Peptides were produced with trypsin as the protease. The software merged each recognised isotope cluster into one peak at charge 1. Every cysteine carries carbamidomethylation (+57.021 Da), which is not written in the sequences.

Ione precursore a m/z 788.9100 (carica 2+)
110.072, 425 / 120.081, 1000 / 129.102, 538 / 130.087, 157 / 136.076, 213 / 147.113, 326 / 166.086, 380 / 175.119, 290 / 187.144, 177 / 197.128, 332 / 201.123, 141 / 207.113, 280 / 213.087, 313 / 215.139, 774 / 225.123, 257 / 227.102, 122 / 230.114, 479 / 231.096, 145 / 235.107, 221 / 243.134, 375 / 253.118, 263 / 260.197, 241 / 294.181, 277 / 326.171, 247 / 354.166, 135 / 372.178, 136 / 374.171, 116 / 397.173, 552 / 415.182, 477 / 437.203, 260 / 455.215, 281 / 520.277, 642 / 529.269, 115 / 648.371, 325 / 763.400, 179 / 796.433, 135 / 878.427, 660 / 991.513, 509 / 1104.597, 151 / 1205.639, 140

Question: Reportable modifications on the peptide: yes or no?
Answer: Yes, deamidation on N7.

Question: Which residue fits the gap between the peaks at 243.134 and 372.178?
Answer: They sit 129.044 apart, and that matches glutamate (E) (residue mass 129.043).

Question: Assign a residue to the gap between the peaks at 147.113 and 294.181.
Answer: Subtraction gives 147.068, which matches the residue mass of phenylalanine (F) (147.068).

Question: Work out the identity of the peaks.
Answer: [(147.113, "y1 +K"), (294.181, "y2 +F"), (520.277, "y4 +PE"), (648.371, "y5 +K"), (763.400, "y6 +D"), (878.427, "y7 +N(+0.98)"), (991.513, "y8 +I"), (1104.597, "y9 +L"), (1205.639, "y10 +T"), (243.134, "b2 +EL"), (372.178, "b3 +E"), (529.269, "b9^2"), (129.102, "y1-18"), (130.087, "y1-17"), (225.123, "b2-18"), (354.166, "b3-18"), (455.215, "b4-18"), (215.139, "a2"), (213.087, "int ET-18"), (227.102, "int PE"), (231.096, "int ET"), (374.171, "int PEF"), (120.081, "imm(F)")]

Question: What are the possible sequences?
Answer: ELETLIN(+0.98)DKPEFK
Conf.: 0.99
Not ruled out: nothing close

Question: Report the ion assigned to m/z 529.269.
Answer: That's b9^2 at m/z 529.269, in other words the first 9 residues (ELETLINDK), charge 2+.

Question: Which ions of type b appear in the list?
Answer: b2, b3 and b9.

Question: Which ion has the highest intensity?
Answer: That peak, m/z 120.081, is imm(F): the immonium ion of phenylalanine.